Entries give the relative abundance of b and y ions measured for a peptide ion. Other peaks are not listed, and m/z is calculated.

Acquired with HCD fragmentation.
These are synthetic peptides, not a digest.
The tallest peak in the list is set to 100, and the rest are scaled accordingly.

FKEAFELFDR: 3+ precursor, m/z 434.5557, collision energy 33
175.119 73 y1
275.653 27 y4++
290.146 36 y2
405.213 9 b3
437.214 100 y3
476.250 16 b4
550.298 75 y4
623.319 14 b5
679.341 24 y5

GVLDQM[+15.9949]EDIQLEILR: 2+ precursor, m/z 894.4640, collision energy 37
157.097 35 b2
175.119 45 y1
270.181 12 b3
288.203 31 y2
385.208 9 b4
401.287 55 y3
530.330 46 y4
643.414 59 y5
771.472 84 y6
884.556 100 y7
999.583 77 y8
1128.626 90 y9
1275.661 18 y10
1403.720 6 y11
1518.747 7 y12

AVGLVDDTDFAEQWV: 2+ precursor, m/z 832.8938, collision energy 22
118.086 10 y1
171.113 11 b2
304.166 100 y2
341.218 22 b4
432.224 16 y3
886.415 14 b9
1033.484 25 b10
1104.521 36 b11
1233.563 38 b12
1361.622 92 b13

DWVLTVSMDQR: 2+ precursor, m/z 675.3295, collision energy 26
175.119 4 y1
302.114 100 b2
303.178 23 y2
401.182 68 b3
418.204 4 y3
514.266 13 b4
549.245 16 y4
615.314 9 b5
636.277 63 y5
735.345 42 y6
836.393 94 y7
949.477 97 y8
1048.546 39 y9

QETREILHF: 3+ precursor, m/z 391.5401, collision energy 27
166.086 100 y1
303.145 56 y2
407.732 33 y6++
416.229 36 y3
458.256 54 y7++
522.777 35 y8++
870.468 16 b7

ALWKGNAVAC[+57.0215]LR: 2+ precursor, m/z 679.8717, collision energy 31
175.119 7 y1
185.128 6 b2
288.203 2 y2
371.206 7 b7++
371.208 7 b3
448.234 3 y3
494.771 40 y9++
499.303 1 b4
519.271 13 y4
556.324 3 b5
587.811 34 y10++
618.339 12 y5
644.353 5 y11++
670.367 4 b6
689.376 11 y6
741.404 2 b7
803.419 13 y7
840.473 1 b8
860.441 100 y8
911.510 1 b9
988.536 26 y9
1071.540 1 b10
1174.615 8 y10

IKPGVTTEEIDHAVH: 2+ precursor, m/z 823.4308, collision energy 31
156.077 52 y1
242.186 9 b2
255.145 10 y2
326.182 4 y3
463.241 17 y4
576.270 11 y10++
696.362 5 b13++
702.841 100 y13++
766.889 9 y14++
820.395 6 y7
1050.485 9 y9
1151.533 19 y10
1250.601 12 y11
1307.623 6 y12
1404.675 27 y13
1490.785 6 b14

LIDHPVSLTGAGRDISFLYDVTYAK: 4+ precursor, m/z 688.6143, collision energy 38
147.113 70 y1
218.150 58 y2
227.175 17 b2
240.134 6 b4++
381.213 67 y3
479.261 79 b4
482.261 73 y4
488.777 8 b9++
560.290 5 y9++
576.314 12 b5
581.329 58 y5
675.382 21 b6
696.356 100 y6
716.881 22 b14++
762.414 32 b7
773.423 16 b15++
816.939 55 b16++
859.420 90 y7
875.499 16 b8
888.452 21 y16++
890.473 39 b17++
947.015 12 b18++
972.504 13 y8
976.546 9 b9